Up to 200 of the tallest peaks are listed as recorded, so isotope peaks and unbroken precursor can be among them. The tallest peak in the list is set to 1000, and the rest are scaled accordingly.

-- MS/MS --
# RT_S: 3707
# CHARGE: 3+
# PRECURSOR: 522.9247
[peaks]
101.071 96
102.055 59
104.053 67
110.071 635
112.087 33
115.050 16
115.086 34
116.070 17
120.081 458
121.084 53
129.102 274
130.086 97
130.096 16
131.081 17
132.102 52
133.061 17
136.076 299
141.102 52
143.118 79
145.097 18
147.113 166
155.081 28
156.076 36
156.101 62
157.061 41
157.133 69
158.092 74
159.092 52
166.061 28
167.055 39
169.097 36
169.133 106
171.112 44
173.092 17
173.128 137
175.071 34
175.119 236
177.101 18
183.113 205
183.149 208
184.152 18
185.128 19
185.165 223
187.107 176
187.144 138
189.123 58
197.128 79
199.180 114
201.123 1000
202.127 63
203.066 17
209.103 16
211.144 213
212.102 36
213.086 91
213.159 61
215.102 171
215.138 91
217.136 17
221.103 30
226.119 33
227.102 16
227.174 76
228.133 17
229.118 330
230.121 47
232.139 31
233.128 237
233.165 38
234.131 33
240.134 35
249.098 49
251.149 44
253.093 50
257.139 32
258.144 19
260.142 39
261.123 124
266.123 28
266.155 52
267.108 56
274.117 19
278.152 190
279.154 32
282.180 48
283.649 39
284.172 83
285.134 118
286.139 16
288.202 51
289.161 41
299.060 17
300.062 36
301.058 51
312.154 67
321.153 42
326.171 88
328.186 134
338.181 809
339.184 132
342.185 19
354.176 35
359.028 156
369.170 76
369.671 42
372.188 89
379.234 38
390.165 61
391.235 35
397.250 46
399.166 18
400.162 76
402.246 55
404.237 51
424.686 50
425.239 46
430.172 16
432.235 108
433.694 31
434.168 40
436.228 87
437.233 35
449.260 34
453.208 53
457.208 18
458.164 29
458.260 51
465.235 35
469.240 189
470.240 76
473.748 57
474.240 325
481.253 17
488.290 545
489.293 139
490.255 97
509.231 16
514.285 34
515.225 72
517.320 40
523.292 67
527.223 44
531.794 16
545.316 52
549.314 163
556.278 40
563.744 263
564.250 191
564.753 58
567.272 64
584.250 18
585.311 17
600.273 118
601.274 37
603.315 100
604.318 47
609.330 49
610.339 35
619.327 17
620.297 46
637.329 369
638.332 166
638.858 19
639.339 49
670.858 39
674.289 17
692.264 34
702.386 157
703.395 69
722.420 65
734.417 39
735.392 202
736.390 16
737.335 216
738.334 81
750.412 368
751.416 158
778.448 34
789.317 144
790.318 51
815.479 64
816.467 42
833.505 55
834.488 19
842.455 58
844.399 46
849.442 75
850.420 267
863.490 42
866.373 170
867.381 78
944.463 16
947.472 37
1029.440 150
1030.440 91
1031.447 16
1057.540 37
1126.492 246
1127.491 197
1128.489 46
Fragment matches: [(175.119, "y1+"), (338.181, "y2+"), (453.208, "y3+"), (600.273, "y4+"), (737.335, "y5+"), (369.170, "y5++"), (866.373, "y6+"), (433.694, "y6++"), (1029.440, "y7+"), (515.225, "y7++"), (1126.492, "y8+"), (563.744, "y8++"), (620.297, "y9++"), (229.118, "b2+"), (328.186, "b3+"), (158.092, "y1-NH3+"), (321.153, "y2-NH3+"), (424.686, "y6-H2O++"), (201.123, "a2+"), (390.165, "PYE internal"), (400.162, "HFD internal"), (425.239, "DVLP internal"), (430.172, "YEH internal"), (527.223, "PYEH internal"), (674.289, "PYEHF internal"), (789.317, "PYEHFD internal"), (102.055, "immonium E"), (110.071, "immonium H"), (112.087, "immonium R-NH3"), (120.081, "immonium F"), (136.076, "immonium Y"), (121.084, "immonium F iso1"), (202.127, "a2+ iso1"), (230.121, "b2+ iso1"), (339.184, "y2+ iso1"), (369.671, "y5++ iso1"), (564.250, "y8++ iso1"), (564.753, "y8++ iso2"), (601.274, "y4+ iso1"), (738.334, "y5+ iso1"), (790.318, "PYEHFD internal iso1"), (867.381, "y6+ iso1"), (1030.440, "y7+ iso1"), (1031.447, "y7+ iso2"), (1127.491, "y8+ iso1"), (1128.489, "y8+ iso2")]
Match: LDVLPYEHFDYR
Certainty: 99%
Modified residues: none; Chemical formula: C74H103N17O21; Calculated mass: 1565.7514 Da; Precursor mass error: +0.5 ppm; Share of listed intensity explained: 39%; Bonds covered: 10 of 11; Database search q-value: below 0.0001; Protein match: 3-hydroxy-3-methylglutaryl-coenzyme A reductase (Hmgcr, P14773); Protein positions: 536-547

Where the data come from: organism=Drosophila melanogaster. Protease used: trypsin. Tandem mass spectra were obtained on Q Exactive by means of HCD fragmentation.